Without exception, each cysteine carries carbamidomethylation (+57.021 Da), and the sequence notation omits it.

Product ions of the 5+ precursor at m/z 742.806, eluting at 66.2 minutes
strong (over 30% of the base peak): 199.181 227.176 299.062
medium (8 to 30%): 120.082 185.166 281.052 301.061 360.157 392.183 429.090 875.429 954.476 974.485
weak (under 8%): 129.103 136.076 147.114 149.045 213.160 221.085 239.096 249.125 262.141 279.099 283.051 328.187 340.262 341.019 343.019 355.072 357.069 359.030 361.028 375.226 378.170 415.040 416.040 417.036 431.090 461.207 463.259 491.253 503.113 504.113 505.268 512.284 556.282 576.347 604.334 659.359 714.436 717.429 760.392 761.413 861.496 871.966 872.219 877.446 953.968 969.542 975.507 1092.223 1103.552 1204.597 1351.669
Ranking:
#1 LILVDYILFKGKWLTPFDPVFTEVDTFHLDK - 0.99
Molecular formula: C182H269N37O46
Protein match: Protein Z-dependent protease inhibitor (SERPINA10, Q9UK55)
Species: Homo sapiens
Residues the ladder does not order: V4-Y6, I7-T15, P16-V20
Fragment assignments:
120.082 → immonium F
129.103 → y(1)-H2O
136.076 → immonium Y
147.114 → y(1)
185.166 → internal LV-CO
199.181 → a(2)
213.160 → internal LV
227.176 → b(2)
249.125 → internal FT
262.141 → y(2)
279.099 → internal DY
328.187 → internal LVD
340.262 → b(3)
360.157 → internal PFD
375.226 → y(3)
378.170 → internal VDY
392.183 → internal DYI
461.207 → internal TPFD
491.253 → internal LVDY
505.268 → internal DYIL
512.284 → y(4)
556.282 → internal PFDPV
659.359 → y(5)
717.429 → b(6)
760.392 → y(6)
875.429 → y(7)
953.968 → y(16) 2+
954.476 → y(16) 2+ isotope
974.485 → y(8)
1103.552 → y(9)
1204.597 → y(10)
1351.669 → y(11)

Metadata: The sample originates from Homo sapiens. Digestion of the proteins employed trypsin. The data were collected using HCD fragmentation.